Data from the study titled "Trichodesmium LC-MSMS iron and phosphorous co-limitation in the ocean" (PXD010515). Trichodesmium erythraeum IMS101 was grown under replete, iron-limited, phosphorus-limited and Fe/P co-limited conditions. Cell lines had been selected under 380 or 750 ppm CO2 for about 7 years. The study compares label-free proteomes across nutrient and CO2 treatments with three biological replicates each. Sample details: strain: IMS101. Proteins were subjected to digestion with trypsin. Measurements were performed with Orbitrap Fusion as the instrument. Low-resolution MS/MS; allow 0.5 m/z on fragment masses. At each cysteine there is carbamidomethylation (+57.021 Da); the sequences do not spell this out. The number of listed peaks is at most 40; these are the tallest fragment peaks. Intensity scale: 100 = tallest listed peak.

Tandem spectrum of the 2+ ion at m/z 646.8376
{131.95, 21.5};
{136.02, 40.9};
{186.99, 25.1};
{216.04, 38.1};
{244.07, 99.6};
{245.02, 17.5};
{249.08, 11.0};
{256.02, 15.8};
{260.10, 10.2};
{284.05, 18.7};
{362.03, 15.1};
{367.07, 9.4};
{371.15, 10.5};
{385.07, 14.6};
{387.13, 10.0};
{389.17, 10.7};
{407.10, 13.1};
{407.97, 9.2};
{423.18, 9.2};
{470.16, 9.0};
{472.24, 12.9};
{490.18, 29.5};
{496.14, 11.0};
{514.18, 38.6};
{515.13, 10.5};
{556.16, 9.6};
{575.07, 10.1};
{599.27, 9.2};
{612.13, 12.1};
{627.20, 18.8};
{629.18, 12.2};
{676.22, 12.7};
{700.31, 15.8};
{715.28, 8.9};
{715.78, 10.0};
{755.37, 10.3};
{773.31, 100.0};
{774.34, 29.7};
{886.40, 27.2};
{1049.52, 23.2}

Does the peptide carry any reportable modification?
No modifications to list.

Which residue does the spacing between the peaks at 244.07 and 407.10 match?
Peak-to-peak difference 163.03; matches tyrosine (Y), residue mass 163.06.

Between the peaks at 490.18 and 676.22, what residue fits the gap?
The gap is 186.04, which matches tryptophan (W), residue mass 186.08.

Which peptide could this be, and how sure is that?
GWYLPWTEIK (near certain)

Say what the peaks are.
imm Y (136.02), a2 (216.04), b2 (244.07), y2 (260.10), y3-H2O (371.15), y6++ (387.13), y3 (389.17), b3 (407.10), y4-H2O (472.24), y4 (490.18), b5-H2O (599.27), y5 (676.22), y6 (773.31), y6 isotope (774.34), y7 (886.40), y8 (1049.52)

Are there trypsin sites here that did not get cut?
No site was missed.

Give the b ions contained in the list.
b2 and b3.

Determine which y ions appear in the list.
y2, y3, y4, y5, y6, y7 and y8.

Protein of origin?
Uncharacterized protein (Tery_0673, Q118G4), residues 90 to 99.